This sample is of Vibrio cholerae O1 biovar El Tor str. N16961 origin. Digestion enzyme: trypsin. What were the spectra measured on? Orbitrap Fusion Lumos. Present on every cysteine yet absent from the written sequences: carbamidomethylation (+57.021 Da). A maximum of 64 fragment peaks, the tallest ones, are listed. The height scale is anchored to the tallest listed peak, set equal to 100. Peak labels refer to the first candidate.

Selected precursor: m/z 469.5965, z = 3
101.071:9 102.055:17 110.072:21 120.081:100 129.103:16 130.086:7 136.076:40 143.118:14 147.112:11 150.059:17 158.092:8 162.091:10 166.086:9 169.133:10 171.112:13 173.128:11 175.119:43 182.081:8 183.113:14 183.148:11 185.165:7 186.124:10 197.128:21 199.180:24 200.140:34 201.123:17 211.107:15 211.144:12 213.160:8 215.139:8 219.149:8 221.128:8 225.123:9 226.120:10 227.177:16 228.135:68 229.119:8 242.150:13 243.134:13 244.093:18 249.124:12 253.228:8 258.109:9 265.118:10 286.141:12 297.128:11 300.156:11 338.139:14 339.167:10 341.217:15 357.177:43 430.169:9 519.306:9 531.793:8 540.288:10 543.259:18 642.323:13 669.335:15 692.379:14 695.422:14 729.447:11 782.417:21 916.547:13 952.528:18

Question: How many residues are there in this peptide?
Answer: 12 residues in total.

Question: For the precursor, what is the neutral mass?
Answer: The value is 1405.768 Da, the product of (m/z − 1.00728) and 3.

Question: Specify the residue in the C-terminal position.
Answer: The residue is arginine (R).

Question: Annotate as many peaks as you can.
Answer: 228.135 = b_2; 175.119 = y_1; 200.140 = a_2; 782.417 = y_6; 110.072 = immonium H; 952.528 = y_8; 102.055 = immonium E; 669.335 = y_5; 211.107 = b_2-NH3; 540.288 = y_4; 101.071 = immonium Q; 158.092 = y_1-NH3; 531.793 = y_9-H2O(2+)

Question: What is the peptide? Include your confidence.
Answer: INVQGLLEDLHR
Reliability: 0.99

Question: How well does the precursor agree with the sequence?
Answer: Calc. m/z 469.5965, error -0.1 ppm.